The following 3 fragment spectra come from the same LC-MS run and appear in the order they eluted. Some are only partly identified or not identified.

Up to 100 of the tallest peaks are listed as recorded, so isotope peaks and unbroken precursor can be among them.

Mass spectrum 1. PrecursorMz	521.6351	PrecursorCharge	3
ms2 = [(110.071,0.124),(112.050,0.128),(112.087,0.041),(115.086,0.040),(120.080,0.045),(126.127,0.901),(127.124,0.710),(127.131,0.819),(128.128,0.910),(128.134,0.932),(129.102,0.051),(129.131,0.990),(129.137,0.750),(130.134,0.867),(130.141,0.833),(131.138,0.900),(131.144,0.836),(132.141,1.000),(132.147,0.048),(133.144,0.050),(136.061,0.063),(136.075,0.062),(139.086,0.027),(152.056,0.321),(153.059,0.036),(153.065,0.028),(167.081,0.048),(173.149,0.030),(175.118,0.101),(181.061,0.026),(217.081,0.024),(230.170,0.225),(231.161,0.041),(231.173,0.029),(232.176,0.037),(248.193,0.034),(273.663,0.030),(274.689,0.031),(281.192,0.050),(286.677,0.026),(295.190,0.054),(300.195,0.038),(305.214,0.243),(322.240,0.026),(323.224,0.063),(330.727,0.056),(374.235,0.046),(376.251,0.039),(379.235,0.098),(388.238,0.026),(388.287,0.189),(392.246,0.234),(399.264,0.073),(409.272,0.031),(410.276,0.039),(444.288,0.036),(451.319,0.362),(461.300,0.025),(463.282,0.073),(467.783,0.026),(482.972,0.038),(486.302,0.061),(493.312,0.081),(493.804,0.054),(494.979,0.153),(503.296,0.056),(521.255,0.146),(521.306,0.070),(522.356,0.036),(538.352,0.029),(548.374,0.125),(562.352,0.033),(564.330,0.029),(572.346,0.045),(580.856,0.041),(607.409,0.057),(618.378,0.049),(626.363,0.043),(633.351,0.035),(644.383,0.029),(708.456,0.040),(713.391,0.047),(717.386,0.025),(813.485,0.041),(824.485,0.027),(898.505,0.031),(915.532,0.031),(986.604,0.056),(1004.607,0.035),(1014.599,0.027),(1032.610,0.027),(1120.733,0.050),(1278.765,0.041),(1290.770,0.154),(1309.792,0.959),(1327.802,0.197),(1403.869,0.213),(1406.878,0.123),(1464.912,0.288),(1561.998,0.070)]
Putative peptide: [TMTpro]-RQVS[Phospho]TGVK[TMTpro]
Confidence in the match: 0.90
Peak labels: 112.087 = imm R-NH3, 126.127 = reporter, 127.124 = reporter, 127.131 = reporter, 128.128 = reporter, 128.134 = reporter, 129.131 = reporter, 129.137 = reporter, 130.134 = reporter, 130.141 = reporter, 131.138 = reporter, 131.144 = reporter, 132.141 = reporter, 132.147 = reporter, 133.144 = reporter, 231.161 = b1^2, 286.677 = b2-NH3^2, 295.190 = b2^2, 305.214 = cleaved tag, 379.235 = b4-H3PO4^2, 451.319 = y1, 572.346 = b2-NH3, 607.409 = y3, 708.456 = y4, 915.532 = b6-H3PO4, 1004.607 = y7-H3PO4, 1014.599 = b7-H3PO4

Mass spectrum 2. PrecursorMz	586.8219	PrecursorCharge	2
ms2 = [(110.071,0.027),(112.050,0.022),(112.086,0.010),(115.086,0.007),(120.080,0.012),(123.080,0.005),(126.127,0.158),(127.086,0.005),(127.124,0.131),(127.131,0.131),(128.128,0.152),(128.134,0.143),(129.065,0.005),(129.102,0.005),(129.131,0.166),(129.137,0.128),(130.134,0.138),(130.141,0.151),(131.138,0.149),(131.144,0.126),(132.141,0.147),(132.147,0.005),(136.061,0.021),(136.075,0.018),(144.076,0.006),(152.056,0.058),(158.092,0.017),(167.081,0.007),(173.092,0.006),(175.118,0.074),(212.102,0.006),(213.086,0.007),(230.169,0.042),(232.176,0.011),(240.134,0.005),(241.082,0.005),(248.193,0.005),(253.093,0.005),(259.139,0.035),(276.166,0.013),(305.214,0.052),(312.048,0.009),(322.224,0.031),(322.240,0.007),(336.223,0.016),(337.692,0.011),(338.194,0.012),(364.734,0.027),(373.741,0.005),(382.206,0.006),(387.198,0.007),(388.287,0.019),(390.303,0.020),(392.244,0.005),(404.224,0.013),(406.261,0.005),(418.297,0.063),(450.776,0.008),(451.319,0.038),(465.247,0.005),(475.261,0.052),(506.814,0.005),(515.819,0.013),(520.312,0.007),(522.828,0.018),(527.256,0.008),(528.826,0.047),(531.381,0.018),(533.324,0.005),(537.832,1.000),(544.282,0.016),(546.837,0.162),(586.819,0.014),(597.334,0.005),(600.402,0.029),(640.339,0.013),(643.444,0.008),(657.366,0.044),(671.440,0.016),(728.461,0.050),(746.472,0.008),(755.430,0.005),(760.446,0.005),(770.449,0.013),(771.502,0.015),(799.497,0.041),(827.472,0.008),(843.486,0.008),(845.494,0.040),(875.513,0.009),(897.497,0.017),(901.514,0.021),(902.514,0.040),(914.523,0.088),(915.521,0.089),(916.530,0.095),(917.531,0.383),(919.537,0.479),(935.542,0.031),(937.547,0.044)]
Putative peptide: [TMTpro]-LLS[Phospho]AGATR
Confidence in the match: 0.99
Peak labels: 112.086 = imm R-NH3, 126.127 = reporter, 127.124 = reporter, 127.131 = reporter, 128.128 = reporter, 128.134 = reporter, 129.065 = AG internal, 129.131 = reporter, 129.137 = reporter, 130.134 = reporter, 130.141 = reporter, 131.138 = reporter, 131.144 = reporter, 132.141 = reporter, 132.147 = reporter, 158.092 = y1-NH3, 173.092 = AT internal, 175.118 = y1, 259.139 = y2-NH3, 276.166 = y2, 305.214 = cleaved tag, 387.198 = y4-NH3, 390.303 = a1, 404.224 = y4, 418.297 = b1, 475.261 = y5, 531.381 = b2, 537.832 = p-H3PO4^2, 544.282 = y6-H3PO4, 586.819 = p^2, 600.402 = b3-H3PO4, 657.366 = y7-H3PO4, 671.440 = b4-H3PO4, 728.461 = b5-H3PO4, 799.497 = b6-H3PO4

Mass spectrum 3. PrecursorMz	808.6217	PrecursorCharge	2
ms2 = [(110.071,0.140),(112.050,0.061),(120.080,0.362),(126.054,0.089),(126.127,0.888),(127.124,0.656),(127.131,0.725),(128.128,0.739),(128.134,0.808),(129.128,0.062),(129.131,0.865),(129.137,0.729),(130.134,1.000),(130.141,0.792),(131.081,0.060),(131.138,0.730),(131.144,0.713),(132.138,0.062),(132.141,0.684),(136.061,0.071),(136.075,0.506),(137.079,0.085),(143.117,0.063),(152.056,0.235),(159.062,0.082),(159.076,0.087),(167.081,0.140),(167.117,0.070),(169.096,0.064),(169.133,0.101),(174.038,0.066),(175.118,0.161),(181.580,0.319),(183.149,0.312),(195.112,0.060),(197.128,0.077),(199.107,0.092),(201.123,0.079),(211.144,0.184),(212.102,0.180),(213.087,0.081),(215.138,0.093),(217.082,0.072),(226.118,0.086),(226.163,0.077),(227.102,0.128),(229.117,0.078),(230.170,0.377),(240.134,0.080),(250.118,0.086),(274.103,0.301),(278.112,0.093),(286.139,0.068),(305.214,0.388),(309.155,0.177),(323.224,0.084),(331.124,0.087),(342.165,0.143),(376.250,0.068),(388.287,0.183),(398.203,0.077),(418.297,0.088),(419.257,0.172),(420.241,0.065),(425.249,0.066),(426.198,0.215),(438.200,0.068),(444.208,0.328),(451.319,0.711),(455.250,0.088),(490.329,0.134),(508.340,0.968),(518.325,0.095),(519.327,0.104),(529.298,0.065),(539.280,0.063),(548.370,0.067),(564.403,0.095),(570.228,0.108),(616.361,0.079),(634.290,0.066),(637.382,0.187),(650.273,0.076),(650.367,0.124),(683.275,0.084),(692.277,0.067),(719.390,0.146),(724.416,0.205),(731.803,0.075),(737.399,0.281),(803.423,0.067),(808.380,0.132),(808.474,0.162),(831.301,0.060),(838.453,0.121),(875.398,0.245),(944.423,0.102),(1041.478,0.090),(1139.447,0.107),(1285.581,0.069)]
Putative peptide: no peptide assigned

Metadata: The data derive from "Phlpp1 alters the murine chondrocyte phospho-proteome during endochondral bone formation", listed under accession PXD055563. Species sampled: Mus musculus. The sample: material: chondrocytes; extract: phosphopeptide enriched (Fe-NTA); fraction: 01. Proteins were subjected to digestion with trypsin. Instrument: Orbitrap Fusion Lumos.